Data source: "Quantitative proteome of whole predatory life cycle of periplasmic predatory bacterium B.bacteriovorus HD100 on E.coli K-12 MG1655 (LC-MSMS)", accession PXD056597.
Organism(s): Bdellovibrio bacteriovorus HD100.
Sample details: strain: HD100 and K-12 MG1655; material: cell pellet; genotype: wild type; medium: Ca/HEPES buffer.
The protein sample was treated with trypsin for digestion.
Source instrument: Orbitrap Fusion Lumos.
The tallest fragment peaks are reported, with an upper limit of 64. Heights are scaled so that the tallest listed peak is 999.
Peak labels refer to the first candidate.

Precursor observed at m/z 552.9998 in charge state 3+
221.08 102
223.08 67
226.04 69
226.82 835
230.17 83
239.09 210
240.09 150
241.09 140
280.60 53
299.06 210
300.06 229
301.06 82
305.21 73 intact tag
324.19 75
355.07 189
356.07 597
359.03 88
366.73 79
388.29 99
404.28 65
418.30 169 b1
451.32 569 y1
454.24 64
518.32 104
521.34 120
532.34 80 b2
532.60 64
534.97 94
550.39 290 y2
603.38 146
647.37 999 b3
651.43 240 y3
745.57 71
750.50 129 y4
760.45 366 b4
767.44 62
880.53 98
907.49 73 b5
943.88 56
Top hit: [TMTpro]-LNDIM[Oxidation]VTVK[TMTpro] (99%)
Modified residues: a TMTpro tag on the N-terminus, oxidation on M5 and a TMTpro tag on K9; Monoisotopic mass: 1655.9777 Da; Intensity explained: 41%; Bond coverage: 8 of 8; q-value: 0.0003; Protein: Putative exported protein (Bd3088, Q6MIR2); Protein positions: 64-72; Protein's organism: Bdellovibrio bacteriovorus; Precursor neutral mass: 1655.978 Da